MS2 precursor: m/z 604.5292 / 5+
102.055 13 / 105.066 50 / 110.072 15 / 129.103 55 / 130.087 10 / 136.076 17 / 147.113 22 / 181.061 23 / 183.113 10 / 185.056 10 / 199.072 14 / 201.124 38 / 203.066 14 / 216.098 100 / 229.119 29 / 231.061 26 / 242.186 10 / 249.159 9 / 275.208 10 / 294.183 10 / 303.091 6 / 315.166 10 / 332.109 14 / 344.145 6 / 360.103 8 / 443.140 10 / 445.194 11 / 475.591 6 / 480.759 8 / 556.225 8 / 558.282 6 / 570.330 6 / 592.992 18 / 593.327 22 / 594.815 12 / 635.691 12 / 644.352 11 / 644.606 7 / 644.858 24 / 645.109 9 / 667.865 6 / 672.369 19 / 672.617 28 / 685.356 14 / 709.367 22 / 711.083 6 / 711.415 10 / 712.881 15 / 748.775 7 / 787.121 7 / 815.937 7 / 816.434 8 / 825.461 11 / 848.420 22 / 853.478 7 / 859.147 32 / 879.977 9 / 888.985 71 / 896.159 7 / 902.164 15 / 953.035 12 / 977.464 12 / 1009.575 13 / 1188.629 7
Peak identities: {"102.055": "immonium E", "110.072": "immonium H", "129.103": "y1-H2O", "130.087": "y1-NH3", "147.113": "y1", "199.072": "b2-NH3", "201.124": "int(VE-CO)", "216.098": "b2", "229.119": "int(VE)", "242.186": "int(LK)", "275.208": "y2", "315.166": "b3", "332.109": "int(TDD)", "344.145": "int(DDL)", "445.194": "int(VETD)", "475.591": "y12^3", "480.759": "y8^2", "592.992": "y16^3", "593.327": "y16^3 iso1", "594.815": "y10^2", "635.691": "y17^3", "644.352": "y11^2", "711.083": "y19^3", "711.415": "y19^3 iso1", "712.881": "y12^2", "748.775": "y20^3", "787.121": "y21^3", "825.461": "y22^3", "859.147": "y23^3", "879.977": "y16-H2O^2", "888.985": "y16^2", "902.164": "y24^3", "953.035": "y17^2", "1009.575": "y18^2", "1188.629": "y10"}
Putative peptide: SQVETDDLILKPGVVHVIDVDRGEEKK - very high
Modifications: none
Precursor error: +2.1 ppm
Matched intensity: 62%
Backbone bonds with an ion: 16 of 26
Protein match: Aquaporin-4 (AQP4, P55087)
Taxon: Homo sapiens
Measured neutral mass: 3017.610 Da
Stretches of unproven order: S1-Q2, P12-V15, I18-D19, V20-E25
Likely co-fragmented peptide: DDEYDYLFK/2 at m/z 604.26, with b2 231.061, y2 294.183, b3 360.103, y4 570.330, y5 685.356, y6 848.420, y7 977.464

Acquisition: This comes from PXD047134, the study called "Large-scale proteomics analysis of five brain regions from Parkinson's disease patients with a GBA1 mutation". Derived from Homo sapiens. Sample details: material: brain tissue; clinical group: idiopathic Parkinson's disease. Digestion of the proteins employed trypsin. These are HCD spectra acquired on Q Exactive HF.